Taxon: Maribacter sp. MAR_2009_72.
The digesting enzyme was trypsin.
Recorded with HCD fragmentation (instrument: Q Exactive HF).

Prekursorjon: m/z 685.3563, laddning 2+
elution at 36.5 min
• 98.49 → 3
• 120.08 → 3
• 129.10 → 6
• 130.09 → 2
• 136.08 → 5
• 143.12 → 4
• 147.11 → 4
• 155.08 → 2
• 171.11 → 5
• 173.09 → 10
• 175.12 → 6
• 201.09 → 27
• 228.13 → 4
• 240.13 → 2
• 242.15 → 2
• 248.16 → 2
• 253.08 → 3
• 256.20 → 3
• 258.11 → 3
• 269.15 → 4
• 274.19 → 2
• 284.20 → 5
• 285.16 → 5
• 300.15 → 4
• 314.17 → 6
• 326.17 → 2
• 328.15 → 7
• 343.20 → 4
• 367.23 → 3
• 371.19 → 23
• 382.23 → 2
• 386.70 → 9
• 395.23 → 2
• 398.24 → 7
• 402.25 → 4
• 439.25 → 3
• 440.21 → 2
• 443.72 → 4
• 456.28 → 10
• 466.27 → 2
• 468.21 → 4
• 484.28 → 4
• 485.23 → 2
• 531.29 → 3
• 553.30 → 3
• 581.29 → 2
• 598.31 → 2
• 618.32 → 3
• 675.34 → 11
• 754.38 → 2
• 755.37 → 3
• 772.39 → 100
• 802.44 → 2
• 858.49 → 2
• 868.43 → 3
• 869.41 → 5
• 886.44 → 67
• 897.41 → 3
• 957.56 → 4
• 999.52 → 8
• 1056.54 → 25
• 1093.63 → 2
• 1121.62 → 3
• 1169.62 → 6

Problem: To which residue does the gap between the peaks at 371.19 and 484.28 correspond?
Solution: A gap of 113.09 fits leucine or isoleucine (L/I), residue mass 113.08.

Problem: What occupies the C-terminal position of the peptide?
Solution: Arginine (R)

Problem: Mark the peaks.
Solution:
mz,ion
175.12,y(1) +R
274.19,y(2) +V
402.25,y(3) +Q
531.29,y(4) +E
618.32,y(5) +S
675.34,y(6) +G
772.39,y(7) +P
386.70,y(7) 2+
886.44,y(8) +N
443.72,y(8) 2+
999.52,y(9) +I
1056.54,y(10) +G
1169.62,y(11) +L
201.09,b(2) +AE
314.17,b(3) +L
371.19,b(4) +G
484.28,b(5) +I
754.38,y(7)-H2O
755.37,y(7)-NH3
868.43,y(8)-H2O
869.41,y(8)-NH3
466.27,b(5)-H2O
581.29,b(6)-NH3
173.09,a(2)
343.20,a(4)
456.28,a(5)
143.12,int. LG-CO
155.08,int. PG
171.11,int. LG
228.13,int. IN
258.11,int. EQ
284.20,int. LGI
285.16,int. GIN
300.15,int. ELG
398.24,int. LGIN

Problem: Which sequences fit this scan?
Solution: AELGINPGSEQVR
Conf.: confident, 99%

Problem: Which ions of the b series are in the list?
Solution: b2, b3, b4 and b5.

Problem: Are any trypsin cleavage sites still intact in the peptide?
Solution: The peptide contains none.

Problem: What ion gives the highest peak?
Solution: The peak at m/z 772.39 is the ion y(7), which here means the last 7 residues (PGSEQVR), charge 1+.

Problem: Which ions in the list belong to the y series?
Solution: y1, y2, y3, y4, y5, y6, y7, y8, y9, y10 and y11.